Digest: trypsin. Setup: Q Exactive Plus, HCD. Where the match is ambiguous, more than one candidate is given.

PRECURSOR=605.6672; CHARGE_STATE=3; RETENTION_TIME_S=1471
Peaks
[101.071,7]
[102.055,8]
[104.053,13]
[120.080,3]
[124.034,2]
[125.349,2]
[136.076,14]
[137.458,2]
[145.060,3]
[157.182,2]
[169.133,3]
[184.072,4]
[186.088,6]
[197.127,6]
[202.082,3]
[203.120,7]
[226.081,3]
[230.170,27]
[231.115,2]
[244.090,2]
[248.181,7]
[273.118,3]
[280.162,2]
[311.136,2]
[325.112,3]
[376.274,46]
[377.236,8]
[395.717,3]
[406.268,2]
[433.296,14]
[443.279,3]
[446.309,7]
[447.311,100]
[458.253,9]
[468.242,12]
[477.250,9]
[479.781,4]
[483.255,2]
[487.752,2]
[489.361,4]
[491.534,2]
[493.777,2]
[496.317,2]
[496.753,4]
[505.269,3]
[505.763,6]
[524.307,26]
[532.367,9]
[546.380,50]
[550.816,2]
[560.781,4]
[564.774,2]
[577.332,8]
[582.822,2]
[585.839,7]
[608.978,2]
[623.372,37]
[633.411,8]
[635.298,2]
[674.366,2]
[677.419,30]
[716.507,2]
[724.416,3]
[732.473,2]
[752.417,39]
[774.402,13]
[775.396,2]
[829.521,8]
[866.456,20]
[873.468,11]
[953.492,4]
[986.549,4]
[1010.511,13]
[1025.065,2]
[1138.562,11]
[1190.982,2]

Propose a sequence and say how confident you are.
#1 (+229.16)-FFVENSGQMVAK(+229.16) 99%

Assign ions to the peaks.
{"447.311": "y(2)", "546.380": "y(3)", "376.274": "y(1)", "752.417": "b(4)", "623.372": "b(3)", "677.419": "y(4)", "230.170": "whole tag", "524.307": "b(2)", "866.456": "b(5)", "104.053": "M immonium", "1010.511": "b(7)", "1138.562": "b(8)", "377.236": "b(1)", "102.055": "E immonium", "203.120": "int(MV-CO)", "101.071": "Q immonium", "186.088": "int(GQ)", "953.492": "b(6)", "184.072": "int(NS-H2O)", "145.060": "int(SG)", "273.118": "int(SGQ)", "120.080": "F immonium", "226.081": "int(EN-H2O)", "202.082": "int(NS)", "724.416": "a(4)", "231.115": "int(MV)", "244.090": "int(EN)", "496.317": "a(2)"}

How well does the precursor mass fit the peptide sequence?
A theoretical m/z of 605.6674 puts the error at -0.3 ppm.

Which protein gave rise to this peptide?
Glycosyltransferase family 1 protein (D0Y83_12460, A0A5P6ND96), residues 318 to 329.

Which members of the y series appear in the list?
y1, y2, y3 and y4.